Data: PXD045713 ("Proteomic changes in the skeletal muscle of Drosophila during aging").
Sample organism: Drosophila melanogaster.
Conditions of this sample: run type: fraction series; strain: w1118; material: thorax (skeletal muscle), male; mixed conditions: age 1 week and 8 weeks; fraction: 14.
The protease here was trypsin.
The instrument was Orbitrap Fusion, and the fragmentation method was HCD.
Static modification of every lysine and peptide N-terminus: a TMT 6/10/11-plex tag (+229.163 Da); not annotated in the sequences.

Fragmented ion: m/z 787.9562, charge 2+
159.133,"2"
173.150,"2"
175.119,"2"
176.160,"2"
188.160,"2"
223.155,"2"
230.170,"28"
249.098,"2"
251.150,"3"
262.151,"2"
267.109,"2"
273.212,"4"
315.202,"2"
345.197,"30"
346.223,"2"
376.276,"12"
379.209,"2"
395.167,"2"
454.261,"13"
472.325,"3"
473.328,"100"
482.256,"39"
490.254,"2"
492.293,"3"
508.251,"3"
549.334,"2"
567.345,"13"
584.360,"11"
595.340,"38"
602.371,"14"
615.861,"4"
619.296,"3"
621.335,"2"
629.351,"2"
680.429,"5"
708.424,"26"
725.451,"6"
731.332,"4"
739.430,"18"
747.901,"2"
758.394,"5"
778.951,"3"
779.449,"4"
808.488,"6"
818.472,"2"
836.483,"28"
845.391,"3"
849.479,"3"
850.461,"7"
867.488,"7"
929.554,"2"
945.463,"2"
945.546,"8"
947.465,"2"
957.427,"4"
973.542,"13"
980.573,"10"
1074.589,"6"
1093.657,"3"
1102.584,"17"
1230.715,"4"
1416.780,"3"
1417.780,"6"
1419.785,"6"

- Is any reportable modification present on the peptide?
  No.

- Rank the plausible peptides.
  DHLLQHEPK
P(correct): 99%

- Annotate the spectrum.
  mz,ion
223.155,internal HL-CO
230.170,whole tag
249.098,internal HE-H2O
251.150,internal HL
267.109,internal HE
345.197,b1
376.276,y1
379.209,internal LQH
395.167,internal QHE
454.261,a2
473.328,y2
482.256,b2
492.293,internal HLLQ
508.251,internal LQHE
567.345,a3
584.360,y3-H2O
595.340,b3
602.371,y3
615.861,y8^2
680.429,a4
708.424,b4
739.430,y4
778.951,precursor-H2O^2
779.449,precursor-NH3^2
808.488,a5
818.472,b5-H2O
836.483,b5
849.479,y5-H2O
850.461,y5-NH3
867.488,y5
945.546,a6
973.542,b6
980.573,y6
1074.589,a7
1093.657,y7
1102.584,b7
1230.715,y8
Further peaks fit a co-eluting peptide: MEEPEPNEESR (2+), giving y1 175.119, y2 262.151, b2 490.254, b3 619.296, y6 731.332, b5 845.391, y8 957.427